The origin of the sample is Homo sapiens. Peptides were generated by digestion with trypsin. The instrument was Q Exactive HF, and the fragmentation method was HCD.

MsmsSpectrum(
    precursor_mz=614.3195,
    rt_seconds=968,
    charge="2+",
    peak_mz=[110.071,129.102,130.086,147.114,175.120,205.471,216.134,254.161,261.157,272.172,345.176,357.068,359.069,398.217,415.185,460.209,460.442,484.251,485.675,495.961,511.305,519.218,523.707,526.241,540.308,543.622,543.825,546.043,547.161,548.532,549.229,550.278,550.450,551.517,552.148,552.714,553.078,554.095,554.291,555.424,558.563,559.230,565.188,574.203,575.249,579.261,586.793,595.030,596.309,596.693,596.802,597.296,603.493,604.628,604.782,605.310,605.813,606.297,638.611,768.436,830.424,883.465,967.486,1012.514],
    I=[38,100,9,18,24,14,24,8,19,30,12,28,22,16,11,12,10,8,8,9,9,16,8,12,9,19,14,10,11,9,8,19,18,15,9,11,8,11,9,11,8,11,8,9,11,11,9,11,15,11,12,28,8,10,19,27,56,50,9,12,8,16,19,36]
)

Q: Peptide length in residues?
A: 10 residues in total.

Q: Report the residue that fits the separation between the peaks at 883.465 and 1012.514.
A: That is a gap of 129.049, so it matches glutamate (E) (residue mass 129.043).

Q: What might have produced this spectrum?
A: SKEDKEIHNK (0.99)

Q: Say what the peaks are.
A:
110.071,Imm-H
129.102,y1-H2O
130.086,y1-NH3
147.114,y1
216.134,b2
261.157,y2
345.176,b3
398.217,y3
460.209,b4
484.251,b8++
511.305,y4
605.310,precursor-H2O++
605.813,precursor-NH3++
768.436,y6
830.424,b7
883.465,y7
967.486,b8
1012.514,y8

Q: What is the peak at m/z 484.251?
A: The ion at m/z 484.251 is b8++, corresponding to the first 8 residues (SKEDKEIH), charge 2+.